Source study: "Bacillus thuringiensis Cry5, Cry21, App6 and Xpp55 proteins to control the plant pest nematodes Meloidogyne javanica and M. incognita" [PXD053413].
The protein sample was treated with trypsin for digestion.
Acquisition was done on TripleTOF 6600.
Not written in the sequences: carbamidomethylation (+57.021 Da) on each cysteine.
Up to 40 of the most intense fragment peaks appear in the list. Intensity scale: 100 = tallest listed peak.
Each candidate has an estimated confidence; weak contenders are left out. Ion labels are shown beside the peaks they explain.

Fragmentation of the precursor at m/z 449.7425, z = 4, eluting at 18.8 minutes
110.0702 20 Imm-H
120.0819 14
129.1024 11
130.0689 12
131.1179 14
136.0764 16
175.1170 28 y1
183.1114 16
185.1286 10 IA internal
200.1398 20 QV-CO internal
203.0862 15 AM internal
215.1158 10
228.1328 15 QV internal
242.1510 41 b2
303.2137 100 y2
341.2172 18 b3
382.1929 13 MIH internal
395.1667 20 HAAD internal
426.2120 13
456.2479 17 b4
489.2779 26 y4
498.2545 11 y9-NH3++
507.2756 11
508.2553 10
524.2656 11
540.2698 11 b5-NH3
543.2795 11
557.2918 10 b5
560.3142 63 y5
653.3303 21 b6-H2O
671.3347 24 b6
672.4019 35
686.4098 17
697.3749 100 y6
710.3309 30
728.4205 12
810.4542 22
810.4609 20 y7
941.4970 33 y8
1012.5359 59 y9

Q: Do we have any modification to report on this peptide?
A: Negative.

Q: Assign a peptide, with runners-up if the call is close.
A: LQVDTNIAMIHAADKR (99%)

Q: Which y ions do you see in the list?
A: y1, y2, y4, y5, y6, y7, y8 and y9.